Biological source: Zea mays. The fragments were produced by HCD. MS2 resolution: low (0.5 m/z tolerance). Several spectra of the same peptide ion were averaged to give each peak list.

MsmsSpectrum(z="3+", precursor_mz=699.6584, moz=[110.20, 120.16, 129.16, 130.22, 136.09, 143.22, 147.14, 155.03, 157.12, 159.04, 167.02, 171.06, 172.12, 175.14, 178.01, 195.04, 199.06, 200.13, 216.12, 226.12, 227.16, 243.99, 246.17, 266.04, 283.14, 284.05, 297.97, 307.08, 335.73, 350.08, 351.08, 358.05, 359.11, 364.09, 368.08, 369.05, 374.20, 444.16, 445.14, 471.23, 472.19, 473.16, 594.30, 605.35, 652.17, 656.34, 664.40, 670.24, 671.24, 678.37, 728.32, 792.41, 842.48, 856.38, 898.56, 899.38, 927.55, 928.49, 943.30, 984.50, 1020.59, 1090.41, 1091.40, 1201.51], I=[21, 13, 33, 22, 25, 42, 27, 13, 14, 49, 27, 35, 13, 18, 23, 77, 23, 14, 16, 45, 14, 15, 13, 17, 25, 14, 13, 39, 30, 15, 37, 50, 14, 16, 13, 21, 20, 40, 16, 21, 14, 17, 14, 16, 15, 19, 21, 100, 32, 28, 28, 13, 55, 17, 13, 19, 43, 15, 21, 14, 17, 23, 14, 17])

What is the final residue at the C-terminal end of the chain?
Lysine [K].

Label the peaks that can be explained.
147.14: y(1)
307.08: y(2)
444.16: y(3)
670.24: y(5)
335.73: y(5)^2+
856.38: y(6)
943.30: y(7)
1090.41: y(8)
678.37: y(10)^2+
842.48: y(13)^2+
899.38: y(14)^2+
927.55: y(15)^2+
984.50: y(16)^2+
243.99: b(2)
226.12: b(2)-H2O
283.14: b(3)-H2O
216.12: a(2)
120.16: immonium F
159.04: immonium W
445.14: y(3) isotope
671.24: y(5) isotope
1091.40: y(8) isotope

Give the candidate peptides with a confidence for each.
ENGLTNIHQFSWPEHC(cam)K 99%

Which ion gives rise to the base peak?
The ion at m/z 670.24 is y(5), corresponding to the last 5 residues (PEHCK), charge 1+.